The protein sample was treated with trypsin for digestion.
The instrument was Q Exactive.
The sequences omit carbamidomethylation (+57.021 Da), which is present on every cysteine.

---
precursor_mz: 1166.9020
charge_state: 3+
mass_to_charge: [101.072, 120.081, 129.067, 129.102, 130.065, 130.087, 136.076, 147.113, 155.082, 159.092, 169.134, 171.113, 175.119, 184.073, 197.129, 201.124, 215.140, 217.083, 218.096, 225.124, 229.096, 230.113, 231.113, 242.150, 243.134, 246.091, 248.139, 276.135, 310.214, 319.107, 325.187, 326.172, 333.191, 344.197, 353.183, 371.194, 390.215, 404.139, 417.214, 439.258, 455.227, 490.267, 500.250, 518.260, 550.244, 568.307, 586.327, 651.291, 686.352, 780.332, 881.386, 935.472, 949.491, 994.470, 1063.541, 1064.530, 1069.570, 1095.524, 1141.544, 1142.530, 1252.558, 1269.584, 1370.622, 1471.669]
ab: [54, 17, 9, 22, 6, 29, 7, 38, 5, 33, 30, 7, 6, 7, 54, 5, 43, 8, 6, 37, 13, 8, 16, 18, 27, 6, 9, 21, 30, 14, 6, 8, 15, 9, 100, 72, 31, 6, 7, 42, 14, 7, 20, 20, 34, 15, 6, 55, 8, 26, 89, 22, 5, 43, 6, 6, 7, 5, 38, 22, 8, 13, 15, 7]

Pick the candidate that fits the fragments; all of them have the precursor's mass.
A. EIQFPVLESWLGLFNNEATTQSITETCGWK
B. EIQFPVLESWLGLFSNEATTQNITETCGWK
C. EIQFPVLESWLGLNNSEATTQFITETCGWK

Option C. Matched b and y ions: 11 for A, 11 for B and 15 for C.

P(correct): 0.99
Interpreted peaks: 101.072 Q immonium | 120.081 F immonium | 129.102 y1-H2O+ | 130.087 y1-NH3+ | 147.113 y1+ | 159.092 W immonium | 169.134 PV-CO internal | 171.113 LG internal | 197.129 PV internal | 215.140 a2+ | 217.083 ES internal | 225.124 b2-H2O+ | 230.113 TQ internal | 242.150 IQ internal | 243.134 b2+ | 248.139 QF-CO internal | 276.135 QF internal | 310.214 PVL internal | 319.107 TCG internal | 333.191 y2+ | 344.197 FPV internal | 353.183 b3-H2O+ | 371.194 b3+ | 390.215 y3+ | 404.139 CGW internal | 439.258 PVLE internal | 490.267 a4+ | 500.250 b4-H2O+ | 518.260 b4+ | 550.244 y4+ | 651.291 y5+ | 780.332 y6+ | 881.386 y7+ | 994.470 y8+ | 1141.544 y9+ | 1252.558 y10-NH3+ | 1269.584 y10+ | 1370.622 y11+ | 1471.669 y12+